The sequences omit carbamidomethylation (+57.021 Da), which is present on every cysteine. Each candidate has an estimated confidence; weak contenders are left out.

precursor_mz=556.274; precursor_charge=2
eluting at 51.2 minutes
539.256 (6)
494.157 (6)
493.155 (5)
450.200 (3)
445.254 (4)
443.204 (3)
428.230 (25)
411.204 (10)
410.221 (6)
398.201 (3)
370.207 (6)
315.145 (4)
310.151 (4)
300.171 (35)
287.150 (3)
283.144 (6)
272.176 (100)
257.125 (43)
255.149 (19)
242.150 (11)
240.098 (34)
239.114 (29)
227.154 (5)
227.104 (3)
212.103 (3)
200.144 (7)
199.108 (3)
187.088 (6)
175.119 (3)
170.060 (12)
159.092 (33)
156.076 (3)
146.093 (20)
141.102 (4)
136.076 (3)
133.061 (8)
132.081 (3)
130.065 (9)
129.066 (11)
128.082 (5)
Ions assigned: y1 = 156.076, y3 = 310.151, y4 = 411.204, y8²⁺ = 450.200
Leading candidate: VLPEFDTPGH (possible)

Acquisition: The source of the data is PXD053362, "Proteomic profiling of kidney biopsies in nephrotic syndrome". In terms of species, the sample is from Homo sapiens. Recorded for this sample: material: laser-microdissected kidney biopsy tissue (FFPE); clinical group: idiopathic nephrotic syndrome. Enzyme used for proteolysis: trypsin. Fragmentation was carried out by HCD, with Orbitrap Exploris 480 as the instrument.